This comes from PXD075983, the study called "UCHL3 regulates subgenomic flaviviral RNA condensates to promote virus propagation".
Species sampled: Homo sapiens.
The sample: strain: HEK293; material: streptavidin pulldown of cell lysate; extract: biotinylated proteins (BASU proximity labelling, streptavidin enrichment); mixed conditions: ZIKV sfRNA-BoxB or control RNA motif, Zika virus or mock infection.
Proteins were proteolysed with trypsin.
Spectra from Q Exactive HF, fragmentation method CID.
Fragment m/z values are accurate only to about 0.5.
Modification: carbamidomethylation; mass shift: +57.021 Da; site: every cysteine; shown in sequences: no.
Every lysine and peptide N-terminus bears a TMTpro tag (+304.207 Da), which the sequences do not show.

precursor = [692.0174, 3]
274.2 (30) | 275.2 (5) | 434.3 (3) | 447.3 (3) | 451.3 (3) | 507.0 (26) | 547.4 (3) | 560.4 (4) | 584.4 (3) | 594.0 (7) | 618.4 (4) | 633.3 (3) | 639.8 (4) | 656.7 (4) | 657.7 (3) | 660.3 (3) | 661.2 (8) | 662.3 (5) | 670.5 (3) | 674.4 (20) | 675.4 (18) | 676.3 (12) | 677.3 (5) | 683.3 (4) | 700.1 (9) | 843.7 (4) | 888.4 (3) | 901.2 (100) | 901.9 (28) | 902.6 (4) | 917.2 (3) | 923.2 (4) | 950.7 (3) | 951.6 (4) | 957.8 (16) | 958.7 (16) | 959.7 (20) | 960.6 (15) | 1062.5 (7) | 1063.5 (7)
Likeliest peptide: KCDSSPDSAEDVR, probability 0.99
Elemental formula: C72[13C]14H142N20[15N]4O32S | Monoisotopic mass: 2073.0294 Da | Intensity explained: 44% | Bonds covered: 6 of 12 | Neutral mass: 2073.030 Da | Peptide ends: one end was not made by the enzyme | Order not shown by the fragments: K1-D3, P6-D7, S8-E10
Identified fragments:
y2: 274.2
b3(2+): 507.0
b5(2+): 594.0
b7(2+): 700.1
b10(2+): 843.7
y8: 888.4
b11(2+): 901.2
b12(2+): 950.7
y10: 1062.5